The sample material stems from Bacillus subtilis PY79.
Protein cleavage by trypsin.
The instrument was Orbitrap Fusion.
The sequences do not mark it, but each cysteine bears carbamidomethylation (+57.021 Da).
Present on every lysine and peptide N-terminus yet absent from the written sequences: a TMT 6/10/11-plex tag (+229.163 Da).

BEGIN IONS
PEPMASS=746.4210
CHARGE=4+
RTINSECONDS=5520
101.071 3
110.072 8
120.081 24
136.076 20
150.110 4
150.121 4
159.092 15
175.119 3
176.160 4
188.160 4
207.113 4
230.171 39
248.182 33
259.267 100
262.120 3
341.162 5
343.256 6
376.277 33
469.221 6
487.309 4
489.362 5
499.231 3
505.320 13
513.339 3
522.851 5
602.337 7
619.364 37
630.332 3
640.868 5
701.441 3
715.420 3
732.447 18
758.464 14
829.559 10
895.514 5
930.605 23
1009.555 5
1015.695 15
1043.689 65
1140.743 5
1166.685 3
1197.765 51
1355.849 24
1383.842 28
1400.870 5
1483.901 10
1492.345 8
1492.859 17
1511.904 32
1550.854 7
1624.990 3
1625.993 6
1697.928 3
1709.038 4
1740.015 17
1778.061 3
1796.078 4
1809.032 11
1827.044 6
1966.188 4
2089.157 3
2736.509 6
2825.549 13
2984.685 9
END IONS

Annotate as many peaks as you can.
immonium Q: 101.071
immonium F: 120.081
immonium Y: 136.076
immonium W: 159.092
tag ion: 230.171
int. FN: 262.120
int. PGW: 341.162
b1: 343.256
y1: 376.277
int. PGWQ: 469.221
y2-H2O: 487.309
y2: 505.320
b5-H2O++: 513.339
y3-NH3: 602.337
y3: 619.364
int. KETL: 701.441
y4-NH3: 715.420
y4: 732.447
b3: 829.559
y5: 895.514
b4: 930.605
y6: 1009.555
a5: 1015.695
b5: 1043.689
b6: 1140.743
b7: 1197.765
a8: 1355.849
b8: 1383.842
a9: 1483.901
b9: 1511.904
b10: 1624.990
b10 isotope: 1625.993
b11: 1740.015
b12-H2O: 1809.032
b12: 1827.044

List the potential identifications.
IKETLPGWQLDSFNYLNEK
Conf.: near certain